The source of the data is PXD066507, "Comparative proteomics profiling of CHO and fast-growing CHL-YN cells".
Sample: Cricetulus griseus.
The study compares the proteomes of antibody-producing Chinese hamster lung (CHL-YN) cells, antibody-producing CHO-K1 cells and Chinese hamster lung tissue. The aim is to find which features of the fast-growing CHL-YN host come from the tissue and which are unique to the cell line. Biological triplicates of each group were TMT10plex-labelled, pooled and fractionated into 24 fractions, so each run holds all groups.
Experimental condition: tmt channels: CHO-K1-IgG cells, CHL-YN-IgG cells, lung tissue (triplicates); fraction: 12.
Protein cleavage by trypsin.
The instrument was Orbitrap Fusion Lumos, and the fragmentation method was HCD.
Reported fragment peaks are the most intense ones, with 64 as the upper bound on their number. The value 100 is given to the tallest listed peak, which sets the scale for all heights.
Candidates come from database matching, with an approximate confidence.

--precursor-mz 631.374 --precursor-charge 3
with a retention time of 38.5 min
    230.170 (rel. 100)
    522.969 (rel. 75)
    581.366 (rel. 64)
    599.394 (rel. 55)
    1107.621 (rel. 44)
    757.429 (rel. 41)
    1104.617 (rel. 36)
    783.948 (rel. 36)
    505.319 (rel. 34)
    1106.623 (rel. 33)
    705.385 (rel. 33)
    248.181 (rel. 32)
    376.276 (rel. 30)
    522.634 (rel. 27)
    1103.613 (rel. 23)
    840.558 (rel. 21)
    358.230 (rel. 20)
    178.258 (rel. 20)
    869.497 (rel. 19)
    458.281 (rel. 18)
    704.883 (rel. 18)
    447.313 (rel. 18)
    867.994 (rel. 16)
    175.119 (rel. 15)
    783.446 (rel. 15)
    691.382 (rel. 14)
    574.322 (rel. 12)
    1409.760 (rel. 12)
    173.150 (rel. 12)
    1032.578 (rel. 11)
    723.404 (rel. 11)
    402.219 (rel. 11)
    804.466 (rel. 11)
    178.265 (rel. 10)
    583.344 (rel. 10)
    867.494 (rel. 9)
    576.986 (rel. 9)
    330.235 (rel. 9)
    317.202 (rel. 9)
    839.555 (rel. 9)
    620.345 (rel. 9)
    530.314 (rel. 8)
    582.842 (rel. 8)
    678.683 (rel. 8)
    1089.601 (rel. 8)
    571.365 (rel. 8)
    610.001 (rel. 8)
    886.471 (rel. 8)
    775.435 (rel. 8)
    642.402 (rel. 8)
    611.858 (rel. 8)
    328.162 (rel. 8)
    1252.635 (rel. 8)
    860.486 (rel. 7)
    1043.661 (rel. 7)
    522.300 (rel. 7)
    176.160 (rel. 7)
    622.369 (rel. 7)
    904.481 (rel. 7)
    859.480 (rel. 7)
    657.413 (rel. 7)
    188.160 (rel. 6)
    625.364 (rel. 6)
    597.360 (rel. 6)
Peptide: (tmt)-SVNISENK(tmt)DAK(tmt), probability 0.90
Modifications: a TMT 6/10/11-plex tag on the N-terminus, a TMT 6/10/11-plex tag on K8 and a TMT 6/10/11-plex tag on K11; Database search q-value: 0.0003; Measured neutral mass: 1891.100 Da; Stretches of unproven order: V2-N3, S5-E6, N7-D9
Ion assignments: 376.276 is y_1; 447.313 is y_2; 625.364 is y_7(2+); 317.202 is b_1; 530.314 is b_3; 859.480 is b_6; 723.404 is b_9(2+); 230.170 is intact tag; 860.486 is b_6 13C